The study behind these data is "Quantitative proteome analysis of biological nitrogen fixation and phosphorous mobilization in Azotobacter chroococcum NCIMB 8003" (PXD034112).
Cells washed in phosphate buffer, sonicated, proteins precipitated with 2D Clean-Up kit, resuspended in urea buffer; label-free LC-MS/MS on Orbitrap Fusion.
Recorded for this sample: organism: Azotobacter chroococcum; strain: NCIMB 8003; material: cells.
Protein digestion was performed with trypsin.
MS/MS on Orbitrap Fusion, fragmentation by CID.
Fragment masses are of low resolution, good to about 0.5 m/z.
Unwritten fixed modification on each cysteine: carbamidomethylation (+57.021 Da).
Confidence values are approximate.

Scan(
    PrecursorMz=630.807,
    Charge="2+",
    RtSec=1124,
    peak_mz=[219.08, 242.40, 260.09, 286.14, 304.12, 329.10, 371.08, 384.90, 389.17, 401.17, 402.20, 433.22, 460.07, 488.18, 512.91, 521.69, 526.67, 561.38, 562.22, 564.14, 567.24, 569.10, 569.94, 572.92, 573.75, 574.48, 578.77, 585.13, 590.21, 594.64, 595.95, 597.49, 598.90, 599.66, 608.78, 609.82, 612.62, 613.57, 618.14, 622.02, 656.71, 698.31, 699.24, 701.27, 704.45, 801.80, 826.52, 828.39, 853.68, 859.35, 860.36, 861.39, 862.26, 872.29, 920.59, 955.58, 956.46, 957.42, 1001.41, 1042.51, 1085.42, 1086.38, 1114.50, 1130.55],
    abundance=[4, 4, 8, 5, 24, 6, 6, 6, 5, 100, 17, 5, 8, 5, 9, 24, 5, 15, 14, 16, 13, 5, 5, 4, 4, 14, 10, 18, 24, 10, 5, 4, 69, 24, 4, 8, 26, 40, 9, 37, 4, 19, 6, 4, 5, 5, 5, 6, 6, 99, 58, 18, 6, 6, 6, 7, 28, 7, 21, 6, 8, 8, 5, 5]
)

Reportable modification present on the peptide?
Yes, it bears oxidation on M1.

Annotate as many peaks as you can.
| m/z | ion |
|---|---|
| 260.09 | y2 +LK |
| 389.17 | y3 +E |
| 561.38 | y5 +TA |
| 698.31 | y6 +H |
| 826.52 | y7 +Q |
| 955.58 | y8 +E |
| 1042.51 | y9 +S |
| 521.69 | y9++ |
| 219.08 | b2 +M(ox)A |
| 401.17 | b7++ |
| 872.29 | b8 +A |
| 1001.41 | b9 +E |
| 1114.50 | b10 +L |
| 512.91 | y9-H2O++ |
| 622.02 | prec-H2O++ |
| 699.24 | y6 iso1 |

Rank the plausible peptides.
M(ox)ASEQHTAELK, 0.99

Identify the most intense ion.
For m/z 401.17, the assignment is b7++: the first 7 residues (MASEQHT), charge 2+.

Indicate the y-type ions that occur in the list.
y2, y3, y5, y6, y7, y8 and y9.

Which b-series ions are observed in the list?
b2, b7, b8, b9 and b10.

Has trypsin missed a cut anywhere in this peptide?
It has none.